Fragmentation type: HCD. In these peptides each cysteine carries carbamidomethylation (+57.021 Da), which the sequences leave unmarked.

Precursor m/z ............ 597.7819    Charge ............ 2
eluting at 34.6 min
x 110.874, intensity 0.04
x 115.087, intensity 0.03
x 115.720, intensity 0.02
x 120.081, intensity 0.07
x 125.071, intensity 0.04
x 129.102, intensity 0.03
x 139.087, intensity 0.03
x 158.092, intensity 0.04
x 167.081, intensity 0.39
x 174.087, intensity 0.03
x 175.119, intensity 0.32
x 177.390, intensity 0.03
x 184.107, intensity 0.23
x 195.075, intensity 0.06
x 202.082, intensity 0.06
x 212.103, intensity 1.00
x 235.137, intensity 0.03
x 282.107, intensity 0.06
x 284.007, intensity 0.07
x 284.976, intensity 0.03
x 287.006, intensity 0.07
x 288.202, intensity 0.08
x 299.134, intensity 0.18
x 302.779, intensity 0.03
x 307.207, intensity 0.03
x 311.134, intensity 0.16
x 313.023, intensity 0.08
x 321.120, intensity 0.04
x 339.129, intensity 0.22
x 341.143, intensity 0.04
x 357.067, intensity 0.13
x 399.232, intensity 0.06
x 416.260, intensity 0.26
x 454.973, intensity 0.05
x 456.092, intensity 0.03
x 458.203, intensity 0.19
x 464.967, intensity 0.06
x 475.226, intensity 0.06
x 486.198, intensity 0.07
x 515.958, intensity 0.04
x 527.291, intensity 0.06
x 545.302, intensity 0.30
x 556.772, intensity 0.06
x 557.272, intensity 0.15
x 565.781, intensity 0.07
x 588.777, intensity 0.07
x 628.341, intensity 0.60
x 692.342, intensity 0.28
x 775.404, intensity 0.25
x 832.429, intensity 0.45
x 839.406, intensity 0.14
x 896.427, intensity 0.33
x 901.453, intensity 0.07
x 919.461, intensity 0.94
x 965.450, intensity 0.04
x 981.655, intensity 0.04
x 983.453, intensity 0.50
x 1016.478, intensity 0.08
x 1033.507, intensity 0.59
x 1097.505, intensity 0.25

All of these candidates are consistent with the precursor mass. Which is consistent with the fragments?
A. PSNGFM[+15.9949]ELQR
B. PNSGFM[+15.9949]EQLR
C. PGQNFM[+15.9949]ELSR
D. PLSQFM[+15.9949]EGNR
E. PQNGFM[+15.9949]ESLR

Candidate B. In terms of matched b and y ions, the counts are 8 for A, 11 for B, 2 for C, 3 for D and 3 for E.

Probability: 0.99
Marked peaks: {"120.081": "immonium F", "158.092": "y1-NH3", "174.087": "internal-NS-CO", "175.119": "y1", "184.107": "a2", "195.075": "b2-NH3", "202.082": "internal-NS", "212.103": "b2", "282.107": "b3-NH3", "288.202": "y2", "299.134": "b3", "339.129": "b4-NH3", "399.232": "y3-NH3", "416.260": "y3", "486.198": "b5-NH3", "527.291": "y4-H2O", "545.302": "y4", "565.781": "parent-CH4SO 2+", "588.777": "parent-H2O 2+", "628.341": "y5-CH4SO", "692.342": "y5", "775.404": "y6-CH4SO", "832.429": "y7-CH4SO", "839.406": "y6", "896.427": "y7", "919.461": "y8-CH4SO", "965.450": "y8-H2O", "983.453": "y8", "1033.507": "y9-CH4SO", "1097.505": "y9"}